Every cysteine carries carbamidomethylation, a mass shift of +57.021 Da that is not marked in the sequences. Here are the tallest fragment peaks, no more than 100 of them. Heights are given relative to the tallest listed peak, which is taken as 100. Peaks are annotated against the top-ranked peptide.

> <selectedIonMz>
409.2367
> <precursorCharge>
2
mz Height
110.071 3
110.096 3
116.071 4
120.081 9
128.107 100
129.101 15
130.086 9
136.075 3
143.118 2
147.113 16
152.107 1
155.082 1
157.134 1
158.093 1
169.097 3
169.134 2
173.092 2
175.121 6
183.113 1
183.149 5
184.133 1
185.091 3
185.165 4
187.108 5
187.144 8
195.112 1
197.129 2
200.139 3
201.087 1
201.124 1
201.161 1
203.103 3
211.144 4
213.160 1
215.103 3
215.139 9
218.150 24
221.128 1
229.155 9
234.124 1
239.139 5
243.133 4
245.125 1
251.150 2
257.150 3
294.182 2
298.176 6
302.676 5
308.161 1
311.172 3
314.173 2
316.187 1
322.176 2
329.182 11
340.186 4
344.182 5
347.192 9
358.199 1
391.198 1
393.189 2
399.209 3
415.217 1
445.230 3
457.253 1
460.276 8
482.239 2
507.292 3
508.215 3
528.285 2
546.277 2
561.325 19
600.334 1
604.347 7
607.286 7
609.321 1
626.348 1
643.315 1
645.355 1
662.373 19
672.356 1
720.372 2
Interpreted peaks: 128.11 [a1] | 129.10 [y1-H2O] | 130.09 [y1-NH3] | 147.11 [y1] | 173.09 [EA-CO internal] | 185.09 [TT-H2O internal] | 187.14 [TL-CO internal] | 197.13 [TL-H2O internal] | 200.14 [y2-H2O] | 201.09 [EA internal] | 201.12 [y2-NH3] | 203.10 [TT internal] | 215.14 [TL internal] | 218.15 [y2] | 229.16 [a2] | 239.14 [b2-H2O] | 243.13 [LE internal] | 257.15 [b2] | 298.18 [TTL-H2O internal] | 314.17 [LEA internal] | 316.19 [TTL internal] | 329.18 [y3-H2O] | 340.19 [b3-H2O] | 344.18 [TLE internal] | 347.19 [y3] | 358.20 [b3] | 415.22 [TLEA internal] | 445.23 [TTLE internal] | 460.28 [y4] | 561.33 [y5] | 662.37 [y6]
Possible peptides:
1) [+42.0106]-LTTLEAK [90%]
PTMs: acetylation on the N-terminus; Molecular formula: C36H64N8O13; Calculated monoisotopic mass: 816.4593 Da; Share of listed intensity explained: 71%; Bond coverage: 6 of 6; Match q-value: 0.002; Precursor neutral mass: 816.459 Da

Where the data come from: Organism(s): Homo sapiens. Sample details: material: integrin adhesion complexes from keratinocytes; time: 72 h culture; extract: DTBP-crosslinked integrin adhesion complex isolation, in-gel trypsin digestion. The proteins were cleaved with trypsin. Data were collected on Q Exactive HF.